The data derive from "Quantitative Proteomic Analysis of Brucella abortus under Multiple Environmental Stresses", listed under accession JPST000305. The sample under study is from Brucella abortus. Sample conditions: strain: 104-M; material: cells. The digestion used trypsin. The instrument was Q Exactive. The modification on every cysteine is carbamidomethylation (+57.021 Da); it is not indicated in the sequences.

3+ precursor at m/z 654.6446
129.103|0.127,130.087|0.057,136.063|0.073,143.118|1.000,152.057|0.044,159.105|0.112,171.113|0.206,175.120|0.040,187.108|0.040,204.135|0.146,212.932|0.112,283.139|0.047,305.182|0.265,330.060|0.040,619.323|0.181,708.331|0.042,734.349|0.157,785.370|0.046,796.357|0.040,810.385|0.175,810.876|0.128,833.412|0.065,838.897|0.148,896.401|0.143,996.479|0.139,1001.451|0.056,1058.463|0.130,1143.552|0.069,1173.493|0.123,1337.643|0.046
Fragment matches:
129.103  y1-H2O
130.087  y1-NH3
143.118  a2
171.113  b2
187.108  y2-NH3
204.135  y2
283.139  internal PGQ
305.182  y3
619.323  y5
734.349  y6
810.385  y14²⁺
833.412  y7
838.897  y15²⁺
896.401  y16²⁺
996.479  y8
1143.552  y9
1337.643  y11
Sequence: GIDGPGQGHFYVDWQTGK (firm, 99%)
Mods: none
Molecular formula: C89H124N24O27
Matched intensity: 75%
Cleavages seen: 11 of 17
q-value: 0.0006
Protein match: Vitamin B12-dependent ribonucleotide reductase (BruAb1_1048, Q57D87)
Location: 169-186
Measured neutral mass: 1960.912 Da